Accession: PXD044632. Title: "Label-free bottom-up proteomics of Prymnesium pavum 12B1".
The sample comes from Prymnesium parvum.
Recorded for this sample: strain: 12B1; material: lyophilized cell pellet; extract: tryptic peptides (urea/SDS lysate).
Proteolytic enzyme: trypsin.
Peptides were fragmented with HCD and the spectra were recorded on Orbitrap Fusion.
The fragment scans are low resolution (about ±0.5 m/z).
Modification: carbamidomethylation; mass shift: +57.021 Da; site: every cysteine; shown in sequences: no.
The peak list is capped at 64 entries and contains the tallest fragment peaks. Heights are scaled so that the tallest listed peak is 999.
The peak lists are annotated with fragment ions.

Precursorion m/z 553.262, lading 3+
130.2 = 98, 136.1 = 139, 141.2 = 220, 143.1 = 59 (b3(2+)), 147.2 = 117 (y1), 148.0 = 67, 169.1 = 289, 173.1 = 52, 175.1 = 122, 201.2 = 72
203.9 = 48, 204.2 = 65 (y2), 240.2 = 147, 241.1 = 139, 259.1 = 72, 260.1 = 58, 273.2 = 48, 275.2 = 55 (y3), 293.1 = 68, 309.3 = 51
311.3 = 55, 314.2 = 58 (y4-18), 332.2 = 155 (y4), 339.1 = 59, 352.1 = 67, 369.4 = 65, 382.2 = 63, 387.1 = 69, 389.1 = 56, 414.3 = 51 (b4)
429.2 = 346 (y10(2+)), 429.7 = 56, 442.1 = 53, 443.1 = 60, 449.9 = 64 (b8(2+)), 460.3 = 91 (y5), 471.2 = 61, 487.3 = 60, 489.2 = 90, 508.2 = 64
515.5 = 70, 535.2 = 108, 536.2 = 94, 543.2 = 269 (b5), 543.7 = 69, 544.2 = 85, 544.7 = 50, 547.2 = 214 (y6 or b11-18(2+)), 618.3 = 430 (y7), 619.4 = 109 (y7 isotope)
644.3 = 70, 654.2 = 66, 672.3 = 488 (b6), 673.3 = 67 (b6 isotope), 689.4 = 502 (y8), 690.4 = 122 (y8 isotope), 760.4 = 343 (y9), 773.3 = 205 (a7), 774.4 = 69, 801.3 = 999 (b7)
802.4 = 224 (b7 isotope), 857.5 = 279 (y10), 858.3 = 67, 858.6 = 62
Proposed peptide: GRAEEEEPAAASQGAGK (near certain)
Mods: none | Share of listed intensity explained: 61% | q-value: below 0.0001 | Neutral mass: 1656.764 Da